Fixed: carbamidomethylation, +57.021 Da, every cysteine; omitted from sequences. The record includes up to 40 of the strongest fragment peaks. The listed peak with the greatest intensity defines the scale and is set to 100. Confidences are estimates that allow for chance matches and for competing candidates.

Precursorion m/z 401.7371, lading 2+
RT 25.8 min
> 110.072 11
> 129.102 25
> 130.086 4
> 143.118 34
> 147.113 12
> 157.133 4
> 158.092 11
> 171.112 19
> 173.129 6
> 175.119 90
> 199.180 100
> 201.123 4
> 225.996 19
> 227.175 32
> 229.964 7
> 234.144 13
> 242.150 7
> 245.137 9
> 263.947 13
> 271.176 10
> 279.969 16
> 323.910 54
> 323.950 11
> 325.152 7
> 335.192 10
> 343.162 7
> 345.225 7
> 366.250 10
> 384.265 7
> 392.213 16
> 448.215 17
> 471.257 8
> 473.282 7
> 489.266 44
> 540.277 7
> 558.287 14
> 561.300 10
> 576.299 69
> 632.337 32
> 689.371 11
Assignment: LLSPGTSK, secure, 99%
Modifications: none
Calculated monoisotopic mass: 801.4596 Da
Error: +0.0 ppm
Source protein: Intersectin-1 (ITSN1, Q15811)
Protein's organism: Homo sapiens
Precursor neutral mass: 801.460 Da
Residues whose order the peaks leave open: none
Ions assigned: 199.180 (a2), 576.299 (y6), 489.266 (y5), 227.175 (b2), 129.102 (y1-H2O), 392.213 (y4), 558.287 (y6-H2O), 234.144 (y2), 147.113 (y1), 335.192 (y3), 245.137 (y5^2), 471.257 (y5-H2O), 343.162 (SPGT internal), 173.129 (LS-CO internal), 130.086 (y1-NH3), 201.123 (LS internal)

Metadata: Origin (species): Homo sapiens. Sample conditions: run type: fraction series; material: kidney cortex biopsy, pooled; fraction: gel slice 06. Proteins were digested with trypsin. Acquisition was done on Q Exactive HF.